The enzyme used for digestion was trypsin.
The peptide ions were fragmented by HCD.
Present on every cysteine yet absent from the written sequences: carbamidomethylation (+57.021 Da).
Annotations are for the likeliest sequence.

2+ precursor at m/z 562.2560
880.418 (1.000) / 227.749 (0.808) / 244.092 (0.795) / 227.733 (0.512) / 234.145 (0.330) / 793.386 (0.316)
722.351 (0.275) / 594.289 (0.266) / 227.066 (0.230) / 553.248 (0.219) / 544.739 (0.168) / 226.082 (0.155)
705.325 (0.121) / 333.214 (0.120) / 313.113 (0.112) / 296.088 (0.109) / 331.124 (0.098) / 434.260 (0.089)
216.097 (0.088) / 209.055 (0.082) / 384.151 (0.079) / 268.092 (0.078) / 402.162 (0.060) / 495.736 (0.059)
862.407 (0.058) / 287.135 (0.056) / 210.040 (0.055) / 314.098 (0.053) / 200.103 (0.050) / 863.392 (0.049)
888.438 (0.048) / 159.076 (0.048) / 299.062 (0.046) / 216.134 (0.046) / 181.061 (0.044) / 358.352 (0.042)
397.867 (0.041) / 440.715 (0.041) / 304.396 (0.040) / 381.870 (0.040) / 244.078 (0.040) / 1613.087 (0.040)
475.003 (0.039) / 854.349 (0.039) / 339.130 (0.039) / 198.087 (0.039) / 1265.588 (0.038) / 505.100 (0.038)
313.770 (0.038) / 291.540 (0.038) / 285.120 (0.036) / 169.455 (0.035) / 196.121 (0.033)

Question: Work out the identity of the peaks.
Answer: y2 (234.145); y3 (333.214); y4 (434.260); y5 (594.289); y6 (722.351); y7 (793.386); y8 (880.418); y8^2 (440.715); b2 (244.092); b3 (331.124); b4 (402.162); y2-H2O (216.134); y6-NH3 (705.325); y8-H2O (862.407); y8-NH3 (863.392); y9-H2O^2 (495.736); b2-H2O (226.082); b2-NH3 (227.066); b3-H2O (313.113); b3-NH3 (314.098); b4-H2O (384.151); a2 (216.097); precursor-H2O^2 (553.248); int SA (159.076); int AQ (200.103); int QSA (287.135)

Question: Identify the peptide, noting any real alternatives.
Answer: {"DQSAQCTVSK": "99%"}

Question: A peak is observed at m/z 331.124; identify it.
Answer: m/z 331.124 represents b3, namely the first 3 residues (DQS), charge 1+.

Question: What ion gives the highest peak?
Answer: Peak at m/z 880.418, assigned y8: the last 8 residues (SAQCTVSK), charge 1+.

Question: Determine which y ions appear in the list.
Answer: y2, y3, y4, y5, y6, y7 and y8.

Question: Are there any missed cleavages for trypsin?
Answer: No missed sites.